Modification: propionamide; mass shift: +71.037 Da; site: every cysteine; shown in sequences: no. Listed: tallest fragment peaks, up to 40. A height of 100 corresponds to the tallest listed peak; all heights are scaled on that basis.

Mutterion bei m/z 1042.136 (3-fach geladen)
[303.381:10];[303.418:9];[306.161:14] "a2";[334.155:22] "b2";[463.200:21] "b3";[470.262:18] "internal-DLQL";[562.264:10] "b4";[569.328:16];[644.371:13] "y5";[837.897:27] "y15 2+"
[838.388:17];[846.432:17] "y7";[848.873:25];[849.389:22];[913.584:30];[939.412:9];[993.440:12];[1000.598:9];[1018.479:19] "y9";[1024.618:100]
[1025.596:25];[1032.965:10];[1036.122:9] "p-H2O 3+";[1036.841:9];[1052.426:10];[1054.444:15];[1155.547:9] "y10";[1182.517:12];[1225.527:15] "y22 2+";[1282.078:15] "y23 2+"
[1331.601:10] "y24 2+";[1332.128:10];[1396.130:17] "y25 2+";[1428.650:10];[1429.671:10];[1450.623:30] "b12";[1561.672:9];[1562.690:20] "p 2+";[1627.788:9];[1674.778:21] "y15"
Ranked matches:
1. FWEVISDEHGIDPTGTYHGDSDLQLDR with a sodium ion in place of a proton (+21.982 Da) (unlocalised): about even, 40%
Measured neutral mass: 3123.386 Da

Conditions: The sample was prepared from Homo sapiens. The study examines how H3.3K27M oncohistones drive CREB5/ID1 expression to sustain stem-like states in diffuse intrinsic pontine glioma cells, and how CREB5 cooperates with BRG1. Flag-tag immunoprecipitation coupled with mass spectrometry was used to identify interaction partners of a Flag-tagged bait, compared with an empty-vector control. Conditions of this sample: material: anti-Flag immunoprecipitate from whole-cell lysate; extract: Flag affinity pull-down, SDS-PAGE gel bands. Peptides were generated by digestion with trypsin. Instrument: Q Exactive HF; fragmentation: HCD.